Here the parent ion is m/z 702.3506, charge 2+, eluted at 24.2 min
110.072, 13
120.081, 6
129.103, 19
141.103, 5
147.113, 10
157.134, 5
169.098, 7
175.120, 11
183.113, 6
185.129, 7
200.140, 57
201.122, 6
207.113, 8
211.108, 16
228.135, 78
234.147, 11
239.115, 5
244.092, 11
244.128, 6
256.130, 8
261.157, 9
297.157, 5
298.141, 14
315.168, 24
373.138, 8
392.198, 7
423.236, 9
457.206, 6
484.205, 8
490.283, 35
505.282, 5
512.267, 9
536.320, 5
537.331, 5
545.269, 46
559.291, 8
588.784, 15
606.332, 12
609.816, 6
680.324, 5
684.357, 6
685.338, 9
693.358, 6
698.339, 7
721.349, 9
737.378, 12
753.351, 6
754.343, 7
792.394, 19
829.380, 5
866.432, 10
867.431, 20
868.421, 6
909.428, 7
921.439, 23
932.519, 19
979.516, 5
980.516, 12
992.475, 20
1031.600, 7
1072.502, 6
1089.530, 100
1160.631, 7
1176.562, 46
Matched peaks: y1-18 129.103; internal PA-28 141.103; y1 147.113; internal PA 169.098; internal LS-18 183.113; a2 200.140; internal LS 201.122; b2-17 211.108; b2 228.135; y2-17 244.128; internal SPA 256.130; y2 261.157; b3-18 297.157; b3-17 298.141; b3 315.168; y3 392.198; internal PAEAD 484.205; y4 505.282; y10^2 545.269; y11^2 588.784; y5 606.332; y7 792.394; y8 921.439; y9 992.475; y10-17 1072.502; y10 1089.530; y11 1176.562
ID: NLSPAEADTLMNK
Match confidence: almost certain
Other contenders: nothing close
Monoisotopic mass: 1402.6762 Da | Backbone bonds with an ion: 10 of 12 | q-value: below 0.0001 | Protein: Acetate kinase (ackA, Q726S6) | Residues: 262-274 | Organism: Nitratidesulfovibrio vulgaris | Measured neutral mass: 1402.687 Da
Apparently also in the isolation window: LATHILAFEGDSK, charge 2, m/z 701.38; its peaks: b2 185.129; y2 234.147; b4 423.236; b5 536.320; y8 866.432; y9 979.516

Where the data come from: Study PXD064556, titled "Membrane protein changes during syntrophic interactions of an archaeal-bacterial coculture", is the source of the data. Organisms in this study: Nitratidesulfovibrio vulgaris str. Hildenborough and Methanococcus maripaludis S2. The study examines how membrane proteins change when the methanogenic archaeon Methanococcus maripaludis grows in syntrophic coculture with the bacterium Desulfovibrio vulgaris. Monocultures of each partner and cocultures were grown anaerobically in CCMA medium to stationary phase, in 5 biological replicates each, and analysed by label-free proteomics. Enzymatic digestion was performed using trypsin. These are HCD spectra acquired on Orbitrap Exploris 480.